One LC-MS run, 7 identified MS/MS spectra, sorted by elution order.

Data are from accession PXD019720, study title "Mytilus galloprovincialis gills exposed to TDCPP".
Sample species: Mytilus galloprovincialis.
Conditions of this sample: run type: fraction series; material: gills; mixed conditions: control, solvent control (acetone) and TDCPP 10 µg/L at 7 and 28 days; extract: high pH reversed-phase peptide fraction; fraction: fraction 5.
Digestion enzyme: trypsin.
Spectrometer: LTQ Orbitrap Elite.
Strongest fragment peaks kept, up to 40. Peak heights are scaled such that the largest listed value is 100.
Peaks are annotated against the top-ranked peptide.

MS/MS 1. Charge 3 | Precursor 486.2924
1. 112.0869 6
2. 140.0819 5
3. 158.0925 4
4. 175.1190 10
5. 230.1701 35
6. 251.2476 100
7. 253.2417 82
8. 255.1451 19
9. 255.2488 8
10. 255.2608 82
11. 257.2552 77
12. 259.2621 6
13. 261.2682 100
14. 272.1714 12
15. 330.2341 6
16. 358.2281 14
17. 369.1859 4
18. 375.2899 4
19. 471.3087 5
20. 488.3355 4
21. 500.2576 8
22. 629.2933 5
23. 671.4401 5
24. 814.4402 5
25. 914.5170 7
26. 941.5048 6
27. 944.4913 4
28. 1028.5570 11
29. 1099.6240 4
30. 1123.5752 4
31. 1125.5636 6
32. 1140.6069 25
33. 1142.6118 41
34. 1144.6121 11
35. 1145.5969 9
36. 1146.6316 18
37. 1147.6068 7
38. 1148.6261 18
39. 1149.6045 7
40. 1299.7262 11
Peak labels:
175.1190  y1 +R
272.1714  y2 +P
500.2576  y4 +NN
629.2933  y5 +E
358.2281  b1 +[TMT6plex]-Q
471.3087  b2 +I
158.0925  y1-NH3
255.1451  y2-NH3
369.1859  y3-NH3
330.2341  a1
112.0869  imm(R-NH3)
230.1701  whole tag
What it could be:
1. [TMT6plex]-QIK[TMT6plex]ENNPR (confidence 0.90)
Mods: a TMT 6/10/11-plex tag on the N-terminus and a TMT 6/10/11-plex tag on K3
Elemental formula: C57[13C]8H111N17[15N]2O18
Theoretical neutral mass: 1455.8564 Da
Protein match: T-complex protein 1 subunit epsilon (MGAL_10B076912, A0A8B6BGH3)
Residues whose order the peaks leave open: none

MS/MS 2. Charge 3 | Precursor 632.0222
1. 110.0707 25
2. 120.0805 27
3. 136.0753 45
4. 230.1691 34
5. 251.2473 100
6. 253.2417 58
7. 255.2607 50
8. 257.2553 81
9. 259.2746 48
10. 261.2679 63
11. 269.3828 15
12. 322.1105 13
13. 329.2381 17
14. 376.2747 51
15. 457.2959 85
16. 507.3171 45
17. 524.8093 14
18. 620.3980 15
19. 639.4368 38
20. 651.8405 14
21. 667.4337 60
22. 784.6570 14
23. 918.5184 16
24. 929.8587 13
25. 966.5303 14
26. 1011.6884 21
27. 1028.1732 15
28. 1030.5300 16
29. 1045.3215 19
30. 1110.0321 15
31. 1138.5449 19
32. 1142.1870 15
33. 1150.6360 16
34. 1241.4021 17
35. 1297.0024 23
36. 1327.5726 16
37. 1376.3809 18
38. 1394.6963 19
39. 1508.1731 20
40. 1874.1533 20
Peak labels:
376.2747  y1 +K[TMT6plex]
507.3171  y2 +M
620.3980  y3 +I
329.2381  b1 +[TMT6plex]-V
457.2959  b2 +Q
667.4337  b4 +PI
639.4368  a4
136.0753  imm(Y)
230.1691  whole tag
What it could be:
1. [TMT6plex]-VQPIYGGSNEIMK[TMT6plex] (confidence 0.99)
Mods: a TMT 6/10/11-plex tag on the N-terminus and a TMT 6/10/11-plex tag on K13
Elemental formula: C79[13C]8H142N18[15N]2O24S
Theoretical neutral mass: 1893.0436 Da
Protein match: Long-chain-acyl-CoA dehydrogenase (MGAL_10B011038, A0A8B6FHR5)
Residues whose order the peaks leave open: P3-I4, Y5-E10

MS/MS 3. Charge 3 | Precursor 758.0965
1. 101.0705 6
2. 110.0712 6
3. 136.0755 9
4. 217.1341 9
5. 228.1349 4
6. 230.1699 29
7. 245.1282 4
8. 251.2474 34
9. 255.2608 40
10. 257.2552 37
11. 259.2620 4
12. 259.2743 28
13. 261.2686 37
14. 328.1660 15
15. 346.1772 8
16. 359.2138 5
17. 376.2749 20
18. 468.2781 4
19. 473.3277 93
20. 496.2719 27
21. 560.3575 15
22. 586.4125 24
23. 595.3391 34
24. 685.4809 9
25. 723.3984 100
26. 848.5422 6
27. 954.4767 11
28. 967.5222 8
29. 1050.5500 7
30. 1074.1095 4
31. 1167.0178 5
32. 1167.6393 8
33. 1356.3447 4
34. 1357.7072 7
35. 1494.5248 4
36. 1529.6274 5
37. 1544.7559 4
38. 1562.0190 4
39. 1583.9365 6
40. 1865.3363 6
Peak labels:
376.2749  y1 +K[TMT6plex]
473.3277  y2 +P
586.4125  y3 +L
685.4809  y4 +V
848.5422  y5 +Y
359.2138  b1 +[TMT6plex]-E
496.2719  b2 +H
595.3391  b3 +V
723.3984  b4 +Q
967.5222  b6 +PF
1167.6393  b8 +TV
1050.5500  b7-H2O
468.2781  a2
217.1341  int PF-CO
228.1349  int VQ
245.1282  int PF
328.1660  int PFT-H2O
346.1772  int PFT
101.0705  imm(Q)
110.0712  imm(H)
136.0755  imm(Y)
230.1699  whole tag
What it could be:
1. [TMT6plex]-EHVQPFTVQEYVLPK[TMT6plex] (confidence 0.99)
Mods: a TMT 6/10/11-plex tag on the N-terminus and a TMT 6/10/11-plex tag on K15
Elemental formula: C101[13C]8H168N22[15N]2O28
Theoretical neutral mass: 2271.2669 Da
Protein match: Uncharacterized protein (MGAL_10B067178, A0A8B6BNE8)
Residues whose order the peaks leave open: P5-F6, T7-V8, Q9-E10

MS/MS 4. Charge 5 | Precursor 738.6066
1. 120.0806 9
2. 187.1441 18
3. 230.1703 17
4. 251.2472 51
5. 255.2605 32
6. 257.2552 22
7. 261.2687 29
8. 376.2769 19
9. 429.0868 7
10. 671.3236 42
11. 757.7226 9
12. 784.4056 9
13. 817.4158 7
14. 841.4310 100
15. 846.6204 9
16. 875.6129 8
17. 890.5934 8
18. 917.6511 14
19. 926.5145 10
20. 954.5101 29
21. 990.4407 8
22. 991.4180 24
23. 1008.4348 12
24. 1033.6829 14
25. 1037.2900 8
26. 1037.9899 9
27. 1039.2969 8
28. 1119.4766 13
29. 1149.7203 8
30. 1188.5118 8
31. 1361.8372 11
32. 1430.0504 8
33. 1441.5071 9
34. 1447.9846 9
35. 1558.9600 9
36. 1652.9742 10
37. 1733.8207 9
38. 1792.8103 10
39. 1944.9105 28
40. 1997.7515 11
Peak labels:
376.2769  y1 +K[TMT6plex]
846.6204  y3 +IK[TMT6plex]
917.6511  y4 +A
671.3236  b3 +[TMT6plex]-YYD
784.4056  b4 +L
841.4310  b5 +G
954.5101  b6 +L
1944.9105  b14
926.5145  a6
230.1703  whole tag
What it could be:
1. [TMT6plex]-YYDLGLPYRDQTDDQVTIDSALAIK[TMT6plex]K[TMT6plex] (confidence 0.90)
Mods: a TMT 6/10/11-plex tag on the N-terminus, a TMT 6/10/11-plex tag on K25 and a TMT 6/10/11-plex tag on K26
Elemental formula: C158[13C]12H269N36[15N]3O51
Theoretical neutral mass: 3687.9968 Da
Residues whose order the peaks leave open: Y1-D3, P7-D14, Q15-L22, I24-K25

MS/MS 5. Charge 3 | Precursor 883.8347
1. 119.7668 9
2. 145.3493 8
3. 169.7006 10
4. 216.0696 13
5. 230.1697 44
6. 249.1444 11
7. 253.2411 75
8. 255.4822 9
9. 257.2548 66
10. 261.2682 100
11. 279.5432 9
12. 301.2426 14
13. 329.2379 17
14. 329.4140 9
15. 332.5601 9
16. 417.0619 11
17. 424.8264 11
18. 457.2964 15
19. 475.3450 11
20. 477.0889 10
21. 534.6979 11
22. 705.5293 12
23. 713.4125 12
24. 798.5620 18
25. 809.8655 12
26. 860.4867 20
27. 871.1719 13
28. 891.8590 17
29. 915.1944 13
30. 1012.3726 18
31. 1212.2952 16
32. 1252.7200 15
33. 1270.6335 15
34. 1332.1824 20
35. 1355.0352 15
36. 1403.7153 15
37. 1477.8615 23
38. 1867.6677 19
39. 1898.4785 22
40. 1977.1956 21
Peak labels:
475.3450  y2 +VK[TMT6plex]
329.2379  b1 +[TMT6plex]-V
457.2964  b2 +Q
713.4125  b4 +QQ
860.4867  b5 +F
1403.7153  b10
301.2426  a1
230.1697  whole tag
What it could be:
1. [TMT6plex]-VQQQFAELDDK[TMT6plex]WLDVK[TMT6plex] (confidence 0.90)
Mods: a TMT 6/10/11-plex tag on the N-terminus, a TMT 6/10/11-plex tag on K11 and a TMT 6/10/11-plex tag on K16
Elemental formula: C113[13C]12H196N25[15N]3O34
Theoretical neutral mass: 2648.4782 Da
Protein match: Dystonin (MGAL_10B005240, A0A8B6H9N8)
Residues whose order the peaks leave open: A6-D10, K11-D14, V15-K16

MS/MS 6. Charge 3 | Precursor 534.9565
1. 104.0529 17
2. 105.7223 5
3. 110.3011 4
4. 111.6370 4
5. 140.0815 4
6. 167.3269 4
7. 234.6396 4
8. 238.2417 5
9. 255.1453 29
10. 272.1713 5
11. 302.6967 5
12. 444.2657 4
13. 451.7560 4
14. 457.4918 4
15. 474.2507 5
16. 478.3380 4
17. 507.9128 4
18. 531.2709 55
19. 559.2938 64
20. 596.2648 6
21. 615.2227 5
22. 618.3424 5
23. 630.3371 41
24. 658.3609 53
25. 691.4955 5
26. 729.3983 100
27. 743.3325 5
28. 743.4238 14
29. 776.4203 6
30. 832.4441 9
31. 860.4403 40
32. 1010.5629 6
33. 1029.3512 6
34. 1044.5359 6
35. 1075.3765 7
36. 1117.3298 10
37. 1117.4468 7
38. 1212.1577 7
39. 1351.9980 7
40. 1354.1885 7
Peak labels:
272.1713  y2 +PR
474.2507  y4 +AM
531.2709  y5 +G
630.3371  y6 +V
743.4238  y7 +L
444.2657  b2 +[TMT6plex]-DV
559.2938  b3 +D
658.3609  b4 +V
729.3983  b5 +A
860.4403  b6 +M
255.1453  y2-NH3
832.4441  a6
104.0529  imm(M)
What it could be:
1. [TMT6plex]-DVDVAMLVGAMPR (confidence 0.99)
Mods: a TMT 6/10/11-plex tag on the N-terminus
Elemental formula: C66[13C]4H120N17[15N]O20S2
Theoretical neutral mass: 1601.8472 Da
Protein match: Malate dehydrogenase (MGAL_10B049307, Q3S892)
Residues whose order the peaks leave open: D1-V2, A10-M11, P12-R13

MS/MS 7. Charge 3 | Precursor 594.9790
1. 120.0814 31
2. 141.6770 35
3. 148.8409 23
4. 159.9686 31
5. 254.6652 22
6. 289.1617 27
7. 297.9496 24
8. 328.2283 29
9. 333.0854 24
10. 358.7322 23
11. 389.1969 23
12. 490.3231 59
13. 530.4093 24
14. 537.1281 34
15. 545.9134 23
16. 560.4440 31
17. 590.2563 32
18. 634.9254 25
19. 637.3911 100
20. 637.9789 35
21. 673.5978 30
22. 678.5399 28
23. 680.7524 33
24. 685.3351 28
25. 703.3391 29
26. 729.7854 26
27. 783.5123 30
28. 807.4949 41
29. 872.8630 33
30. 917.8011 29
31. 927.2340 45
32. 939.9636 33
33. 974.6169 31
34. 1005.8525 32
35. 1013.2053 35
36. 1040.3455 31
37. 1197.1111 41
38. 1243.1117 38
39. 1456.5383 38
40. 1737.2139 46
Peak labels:
289.1617  y2 +NR
590.2563  y5 +EGD
703.3391  y6 +L
490.3231  b2 +[TMT6plex]-IF
637.3911  b3 +F
807.4949  b5 +IG
685.3351  y6-H2O
120.0814  imm(F)
What it could be:
1. [TMT6plex]-IFFIGASDLEGDNR (confidence 0.90)
Mods: a TMT 6/10/11-plex tag on the N-terminus
Elemental formula: C77[13C]4H124N19[15N]O25
Theoretical neutral mass: 1781.9151 Da
Protein match: C-type lectin domain-containing protein (MGAL_10B040715, A0A8B6CUX6)
Residues whose order the peaks leave open: I1-F2, I4-G5, A6-D8, E10-D12, N13-R14